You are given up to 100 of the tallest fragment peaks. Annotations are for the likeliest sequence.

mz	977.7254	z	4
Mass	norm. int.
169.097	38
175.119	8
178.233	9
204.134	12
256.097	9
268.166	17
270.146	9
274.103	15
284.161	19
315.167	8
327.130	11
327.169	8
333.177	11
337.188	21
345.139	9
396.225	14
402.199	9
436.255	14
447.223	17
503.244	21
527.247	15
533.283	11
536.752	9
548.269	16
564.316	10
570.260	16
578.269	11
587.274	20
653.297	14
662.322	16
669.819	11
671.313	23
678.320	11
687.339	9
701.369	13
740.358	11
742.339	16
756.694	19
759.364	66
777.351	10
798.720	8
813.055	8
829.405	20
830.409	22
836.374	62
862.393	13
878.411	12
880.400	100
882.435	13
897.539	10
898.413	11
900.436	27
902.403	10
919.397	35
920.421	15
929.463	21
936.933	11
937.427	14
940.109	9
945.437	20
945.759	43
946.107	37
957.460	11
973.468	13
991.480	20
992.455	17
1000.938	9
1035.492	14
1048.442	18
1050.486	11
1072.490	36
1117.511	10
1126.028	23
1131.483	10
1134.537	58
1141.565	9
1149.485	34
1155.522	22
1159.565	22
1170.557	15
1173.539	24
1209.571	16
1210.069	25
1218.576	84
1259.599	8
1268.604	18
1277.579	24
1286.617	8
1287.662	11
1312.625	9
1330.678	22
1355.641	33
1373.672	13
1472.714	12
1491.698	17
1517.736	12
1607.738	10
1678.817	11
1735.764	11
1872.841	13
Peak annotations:
y2+	204.134
y3+	333.177
y4+	447.223
y5+	548.269
y6+	662.322
y7+	759.364
y8+	919.397
y9+	1048.442
y10+	1149.485
y11+	1277.579
y13+	1491.698
y15+	1735.764
y16+	1872.841
y16++	936.933
y17++	1000.938
y18++	1050.486
y20++	1134.537
y20+++	756.694
y22++	1218.576
b4+	402.199
b5+	503.244
b9+	829.405
b10+	900.436
b11+	957.460
b12+	1072.490
b12++	536.752
b13+	1173.539
b13++	587.274
b14+	1286.617
b15+	1373.672
b15++	687.339
b16+	1472.714
b26++	1259.599
y3-H2O+	315.167
y7-NH3+	742.339
y10-H2O+	1131.483
y17-NH3++	992.455
y20-NH3++	1126.028
y22-H2O++	1209.571
y22-NH3++	1210.069
b3-NH3+	270.146
b7-H2O++	327.169
b8-H2O+	740.358
b10-H2O+	882.435
b13-H2O+	1155.522
b13-H2O++	578.269
b14-H2O+	1268.604
b15-H2O+	1355.641
b15-H2O++	678.320
a11+	929.463
p-NH3++++	973.468
internal-PA	169.097
internal-VPA	268.166
internal-GDT	274.103
internal-SVP	284.161
internal-TNE-H2O	327.130
internal-PAPA	337.188
internal-TNE	345.139
internal-PAVQ	396.225
internal-PAPAV	436.255
internal-PAVQH	533.283
internal-PAPAVQ	564.316
b9+ isotope	830.409
y16++ isotope	937.427
Best match: TKGDTPASAAGDTLSVPAPAVQHEDTIKTEC(cam)PNTNEGK (almost certain, 99%)
Modified residues: carbamidomethylation on C31
Molecular formula: C162H263N47O63S
Matched intensity: 65%
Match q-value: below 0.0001

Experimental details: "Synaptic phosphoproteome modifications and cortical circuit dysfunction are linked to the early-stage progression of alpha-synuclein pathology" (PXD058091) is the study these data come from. The sample is from Mus musculus. Protein cleavage by trypsin. Mass spectrometer Orbitrap Fusion Lumos, fragmentation HCD.